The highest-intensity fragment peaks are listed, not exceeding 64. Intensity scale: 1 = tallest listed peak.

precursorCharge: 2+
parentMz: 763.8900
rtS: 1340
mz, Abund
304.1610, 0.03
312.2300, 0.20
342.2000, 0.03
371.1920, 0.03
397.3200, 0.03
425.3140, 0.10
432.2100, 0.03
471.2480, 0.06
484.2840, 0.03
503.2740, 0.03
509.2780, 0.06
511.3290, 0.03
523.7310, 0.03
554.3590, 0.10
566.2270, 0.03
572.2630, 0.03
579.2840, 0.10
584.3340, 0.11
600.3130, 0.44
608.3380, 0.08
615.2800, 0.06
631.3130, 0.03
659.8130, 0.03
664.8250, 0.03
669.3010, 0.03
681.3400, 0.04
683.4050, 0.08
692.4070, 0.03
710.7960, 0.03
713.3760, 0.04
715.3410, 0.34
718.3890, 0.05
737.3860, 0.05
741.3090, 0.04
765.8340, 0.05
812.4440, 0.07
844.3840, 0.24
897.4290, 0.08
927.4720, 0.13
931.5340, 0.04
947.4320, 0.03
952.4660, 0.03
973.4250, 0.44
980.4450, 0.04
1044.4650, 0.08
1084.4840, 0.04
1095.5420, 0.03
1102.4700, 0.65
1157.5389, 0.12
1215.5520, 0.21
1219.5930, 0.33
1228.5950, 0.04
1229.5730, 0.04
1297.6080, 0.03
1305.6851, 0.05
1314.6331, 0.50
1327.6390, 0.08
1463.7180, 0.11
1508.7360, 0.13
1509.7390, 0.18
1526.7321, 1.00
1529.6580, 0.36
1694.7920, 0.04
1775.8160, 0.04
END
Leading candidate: VIVIEEEDPAQER
Reliability: 99%
Modified residues: none
Matched intensity: 48%
Bonds covered: 8 of 12
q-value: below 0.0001
Neutral mass: 1525.765 Da
Residues the ladder does not order: V1-I2, P9-Q11, E12-R13
Fragment ions: 304.1610 = y_2 | 312.2300 = b_3 | 397.3200 = a_4 | 425.3140 = b_4 | 471.2480 = int VIEE | 554.3590 = b_5 | 600.3130 = y_5 | 683.4050 = b_6 | 715.3410 = y_6 | 812.4440 = b_7 | 844.3840 = y_7 | 927.4720 = b_8 | 973.4250 = y_8 | 1102.4700 = y_9 | 1215.5520 = y_10 | 1297.6080 = y_11-NH3 | 1314.6331 = y_11
Apparently also in the isolation window: EAVALM[+15.9949]C[+57.0215]EVQAYK [z=2] - 371.1920 = b_4 | 509.2780 = y_4 | 631.3130 = b_6 | 737.3860 = y_6 | 1157.5389 = y_9 | 1327.6390 = y_11

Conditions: The sample derives from Phytophthora nicotianae. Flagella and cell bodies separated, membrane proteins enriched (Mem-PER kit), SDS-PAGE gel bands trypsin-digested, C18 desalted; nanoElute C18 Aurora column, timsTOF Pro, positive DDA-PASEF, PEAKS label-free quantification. The sample: material: zoospore flagella membrane fraction; time: zoospore stage; medium: V8 liquid medium, then 2% water agar for 7 days, zoospores released in water; extract: membrane-enriched (Mem-PER), SDS-PAGE gel band in-gel tryptic digest. Protease for the digest: trypsin. The peptides were measured on timsTOF Pro.